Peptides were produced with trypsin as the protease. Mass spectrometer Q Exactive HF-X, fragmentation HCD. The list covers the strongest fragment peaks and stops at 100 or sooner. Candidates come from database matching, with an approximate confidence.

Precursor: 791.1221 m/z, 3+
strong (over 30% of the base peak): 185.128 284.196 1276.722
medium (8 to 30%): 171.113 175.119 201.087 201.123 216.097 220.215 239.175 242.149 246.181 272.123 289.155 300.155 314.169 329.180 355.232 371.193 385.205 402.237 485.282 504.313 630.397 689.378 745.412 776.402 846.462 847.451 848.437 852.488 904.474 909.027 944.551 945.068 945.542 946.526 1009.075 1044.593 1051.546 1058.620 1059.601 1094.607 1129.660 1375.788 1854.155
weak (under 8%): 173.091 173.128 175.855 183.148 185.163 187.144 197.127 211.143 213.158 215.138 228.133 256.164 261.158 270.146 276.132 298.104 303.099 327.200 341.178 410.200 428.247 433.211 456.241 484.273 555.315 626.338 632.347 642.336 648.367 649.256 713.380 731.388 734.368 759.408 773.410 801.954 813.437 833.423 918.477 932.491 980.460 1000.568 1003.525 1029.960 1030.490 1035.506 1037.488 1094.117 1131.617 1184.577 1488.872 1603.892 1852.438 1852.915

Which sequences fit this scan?
LAVAEALTNLVFALVTDLRDVK (99%)

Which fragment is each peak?
246.181,y2
630.397,y5
745.412,y6
846.462,y7
945.542,y8
1058.620,y9
1129.660,y10
1276.722,y11
1375.788,y12
1488.872,y13
801.954,y14 2+
852.488,y15 2+
909.027,y16 2+
944.551,y17 2+
1009.075,y18 2+
1044.593,y19 2+
1094.117,y20 2+
185.128,b2
284.196,b3
355.232,b4
484.273,b5
555.315,b6
1000.568,y18-NH3 2+
171.113,internal AV
173.091,internal AE-CO
173.128,internal VT-CO
185.163,internal LV-CO
187.144,internal LT-CO
197.127,internal LT-H2O
201.087,internal AE
201.123,internal VT
213.158,internal LV
215.138,internal LT
216.097,internal TN
228.133,internal NL
242.149,internal AVA
272.123,internal AEA
300.155,internal VAE
314.169,internal EAL
327.200,internal NLV
329.180,internal LTN
371.193,internal AVAE
385.205,internal AEAL
428.247,internal TNLV

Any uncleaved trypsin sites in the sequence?
Missed sites: 1, after R19.

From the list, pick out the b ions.
b2, b3, b4, b5 and b6.

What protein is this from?
Phosphoribosylformylglycinamidine synthase (PFAS, O15067), residues 742 to 763.

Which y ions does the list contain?
y2, y5, y6, y7, y8, y9, y10, y11, y12, y13, y14, y15, y16, y17, y18, y19 and y20.